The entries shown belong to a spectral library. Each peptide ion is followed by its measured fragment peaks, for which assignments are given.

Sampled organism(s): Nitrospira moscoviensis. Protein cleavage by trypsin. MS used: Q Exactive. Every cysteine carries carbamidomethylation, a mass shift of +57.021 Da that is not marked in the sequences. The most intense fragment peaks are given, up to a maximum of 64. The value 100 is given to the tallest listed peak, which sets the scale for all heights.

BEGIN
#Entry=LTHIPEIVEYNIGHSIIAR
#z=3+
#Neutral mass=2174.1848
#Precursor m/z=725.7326
MZ,int,assignment
153.574,10,
155.080,10,
158.578,11,
171.076,11,
175.118,11,y1
185.163,9,
192.075,10,
197.126,9,b2-H2O
199.106,16,
199.179,30,
204.133,12,
209.041,12,
209.102,57,
211.142,11,
215.139,13,b2
223.154,39,
226.117,12,
227.102,75,
227.173,14,
237.132,9,
251.149,33,
268.164,10,
270.108,40,
299.060,12,
301.006,10,
308.171,20,internal IGH
334.187,40,b3-H2O
337.159,77,
340.185,35,internal IPE
351.201,17,
352.196,100,b3
355.197,27,
383.194,39,
444.288,14,
450.245,21,
465.285,19,b4
470.349,13,
482.260,17,
559.358,13,y5
564.315,27,
677.397,19,
680.839,11,
696.402,19,y6
753.436,40,y7
790.929,14,
801.384,16,
847.474,17,
866.514,16,y8
966.532,13,
980.556,28,y9
1062.593,38,
1143.637,24,y10
1151.501,12,
1272.647,19,y11
1371.726,15,y12
1881.403,13,
END
Match confidence: high, 99%

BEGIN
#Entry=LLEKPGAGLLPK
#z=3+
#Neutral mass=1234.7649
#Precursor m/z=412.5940
MZ,int,assignment
86.097,100,L/I immonium
95.997,2,
104.053,3,
107.388,2,
110.071,3,
119.049,3,
120.080,9,
129.102,64,y1-H2O
130.086,3,y1-NH3
136.075,3,
143.118,3,
147.112,12,y1
155.080,2,
157.096,27,
172.107,3,
175.118,8,
178.651,2,
197.127,2,
199.180,34,a2
201.124,2,
205.099,14,
209.036,2,
215.138,4,
219.149,2,
221.935,2,
222.122,5,
226.119,3,internal PGA
226.154,6,y2-H2O
227.175,7,b2
233.094,3,
240.132,14,
244.164,19,y2
258.144,2,
260.193,2,
283.139,5,internal PGAG
306.161,2,
313.944,2,
316.167,5,
321.681,2,
321.829,3,
334.176,2,
347.227,9,
354.212,3,internal KPGA
357.246,3,y3
368.227,5,y8-NH3²⁺
371.239,23,
376.736,8,y8²⁺
383.355,2,
396.223,9,internal PGAGL
440.776,4,y9²⁺
446.294,3,
481.309,8,
486.265,2,
509.304,14,internal PGAGLL
565.310,3,
593.362,13,
599.349,14,
655.398,3,
658.091,2,
752.464,17,y8
753.457,7,
836.208,2,
END
Match confidence: high, 99%

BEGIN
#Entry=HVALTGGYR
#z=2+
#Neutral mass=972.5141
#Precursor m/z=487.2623
MZ,int,assignment
70.066,16,
72.081,13,V immonium
72.257,6,
72.456,17,
72.461,15,
72.464,10,
84.081,27,
86.097,56,L/I immonium
86.524,7,
102.057,7,
110.071,93,H immonium
110.257,8,
117.582,8,
129.102,71,
138.066,11,
152.103,7,
164.117,14,
169.783,6,
175.119,28,y1
176.372,7,
187.774,7,
203.121,9,
209.049,6,
209.139,100,a2
211.510,6,
237.133,35,b2
290.160,15,b3-H2O
301.014,10,
396.992,8,
646.289,13,
651.079,8,
666.349,10,y6
722.995,9,
733.374,21,
737.389,72,y7
817.504,8,
836.452,15,y8
921.783,7,
END
Match confidence: high, 99%

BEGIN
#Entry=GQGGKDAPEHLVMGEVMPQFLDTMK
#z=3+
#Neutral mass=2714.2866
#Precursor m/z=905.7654
MZ,int,assignment
186.088,9,b2
186.122,9,internal GK
209.139,9,
214.118,17,
226.118,16,internal PQ
237.134,8,
278.154,7,y2
282.181,9,
285.189,7,
379.202,12,y3
475.227,32,
480.710,11,b10-NH3²⁺
489.224,100,b10²⁺
494.223,11,y4
499.076,8,
531.768,16,
537.259,11,b11-NH3²⁺
545.771,52,b11²⁺
581.802,11,
595.300,27,b12²⁺
601.297,13,internal PQFLD
614.291,11,b7
661.821,14,
675.821,12,
690.409,26,
747.918,11,
748.419,15,
748.935,8,
754.374,12,y6
840.378,32,b9
946.022,22,
946.522,30,
979.489,51,y8
993.858,8,
1028.041,16,
1028.551,23,
1051.460,8,
1084.092,15,
1084.599,38,
1085.579,15,
1086.383,9,
1095.644,14,
1110.528,21,y9
1134.123,15,
1195.556,9,
1395.658,11,y12
1526.680,16,y13
1527.708,10,
END
Match confidence: high, 99%

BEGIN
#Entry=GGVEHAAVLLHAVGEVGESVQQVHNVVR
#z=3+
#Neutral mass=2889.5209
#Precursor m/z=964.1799
MZ,int,assignment
201.121,17,
209.103,18,internal HA
256.247,17,
301.012,17,
377.212,21,
452.224,29,a5
480.218,38,b5
487.301,27,y4
542.799,62,b11²⁺
548.514,19,
551.258,68,b6
578.316,66,b12²⁺
579.327,21,
610.520,19,
622.297,29,b7
624.357,66,y5
655.045,19,
656.360,23,b14²⁺
664.344,30,
720.885,49,b15²⁺
721.366,38,b8
745.898,19,
770.404,26,b16²⁺
834.446,52,b9
947.520,52,b10
979.538,50,y8
1165.658,26,y10
1351.699,100,y12
1636.818,46,y15
1735.883,51,y16
1736.861,34,
1881.474,27,
1945.017,26,
END
Match confidence: high, 99%

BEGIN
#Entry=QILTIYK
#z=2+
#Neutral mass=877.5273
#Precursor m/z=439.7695
MZ,int,assignment
70.066,8,
72.081,22,
74.060,5,T immonium
83.061,3,
84.045,10,Q-NH3 immonium
84.081,20,K-NH3 immonium
86.097,100,L/I immonium
89.071,3,
92.907,2,
101.071,7,a1
101.107,3,K immonium
102.055,2,
110.071,12,
114.091,5,
117.589,2,
120.080,12,
127.086,2,
129.066,8,
129.102,28,y1-H2O
129.111,2,
130.086,20,y1-NH3
136.075,29,Y immonium
143.117,2,
147.112,33,y1
153.582,2,
157.108,2,
169.133,3,
173.128,4,
175.118,7,
185.164,3,
187.143,7,internal LT-CO
196.143,23,
197.128,31,internal LT-H2O
204.135,2,
209.037,2,
209.103,2,
214.154,14,a2
215.137,12,internal LT
221.515,2,
224.138,9,b2-H2O
225.122,2,b2-NH3
242.148,2,b2
249.159,4,
284.684,2,
292.165,6,y2-H2O
301.027,2,
304.161,2,
310.174,33,y2
310.210,8,
337.220,5,b3-H2O
338.205,2,b3-NH3
372.221,2,
394.242,2,
420.258,11,
423.259,7,y3
426.237,2,
430.765,6,precursor-H2O²⁺
524.307,11,y4
533.341,5,
551.351,3,b5-H2O
568.807,5,
637.393,8,y5
673.356,2,
824.071,2,
END
Match confidence: high, 99%